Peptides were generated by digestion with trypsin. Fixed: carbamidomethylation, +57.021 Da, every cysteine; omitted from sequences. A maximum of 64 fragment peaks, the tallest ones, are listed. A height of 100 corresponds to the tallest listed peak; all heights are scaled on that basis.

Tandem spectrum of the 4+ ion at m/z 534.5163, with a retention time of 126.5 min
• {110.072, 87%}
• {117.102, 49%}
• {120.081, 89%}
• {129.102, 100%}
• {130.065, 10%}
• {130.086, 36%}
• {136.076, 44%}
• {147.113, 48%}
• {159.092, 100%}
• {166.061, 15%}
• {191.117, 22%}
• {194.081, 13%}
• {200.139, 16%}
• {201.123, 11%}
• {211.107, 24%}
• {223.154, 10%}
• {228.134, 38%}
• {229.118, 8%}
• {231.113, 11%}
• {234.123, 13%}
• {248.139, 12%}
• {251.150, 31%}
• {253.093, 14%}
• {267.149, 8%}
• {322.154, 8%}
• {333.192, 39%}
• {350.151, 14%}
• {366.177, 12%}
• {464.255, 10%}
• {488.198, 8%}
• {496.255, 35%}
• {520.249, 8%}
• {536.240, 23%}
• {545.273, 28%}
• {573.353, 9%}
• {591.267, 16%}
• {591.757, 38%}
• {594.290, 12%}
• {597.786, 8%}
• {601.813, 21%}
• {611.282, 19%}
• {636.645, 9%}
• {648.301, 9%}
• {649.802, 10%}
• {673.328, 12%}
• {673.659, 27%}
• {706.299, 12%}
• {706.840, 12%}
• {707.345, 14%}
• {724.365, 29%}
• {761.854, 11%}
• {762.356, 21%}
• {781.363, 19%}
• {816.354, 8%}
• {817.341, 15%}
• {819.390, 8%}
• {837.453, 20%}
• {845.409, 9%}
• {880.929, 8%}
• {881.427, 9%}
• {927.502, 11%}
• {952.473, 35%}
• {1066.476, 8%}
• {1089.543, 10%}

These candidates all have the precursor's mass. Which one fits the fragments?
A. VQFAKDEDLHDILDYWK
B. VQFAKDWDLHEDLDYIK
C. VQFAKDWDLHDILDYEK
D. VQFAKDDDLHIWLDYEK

Chosen: A (VQFAKDEDLHDILDYWK). The matched b and y ions number 16 for A, 6 for B, 6 for C and 6 for D.

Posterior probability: 99%
Fragment matches: 110.072 [immonium H] | 120.081 [immonium F] | 129.102 [y1-H2O] | 130.086 [y1-NH3] | 136.076 [immonium Y] | 147.113 [y1] | 159.092 [immonium W] | 200.139 [a2] | 201.123 [internal DL-CO] | 211.107 [b2-NH3] | 223.154 [internal LH-CO] | 228.134 [b2] | 229.118 [internal DL] | 251.150 [internal LH] | 253.093 [internal HD] | 322.154 [internal YW-CO] | 333.192 [y2] | 350.151 [internal YW] | 366.177 [internal DLH] | 488.198 [internal KDED] | 496.255 [y3] | 545.273 [y8^2] | 601.813 [y9^2] | 611.282 [y4] | 636.645 [y15^3] | 649.802 [b11^2] | 707.345 [y5-NH3] | 724.365 [y5] | 781.363 [y12^2] | 837.453 [y6] | 845.409 [y13^2] | 880.929 [y14^2] | 881.427 [y14^2 13C] | 952.473 [y7] | 1089.543 [y8]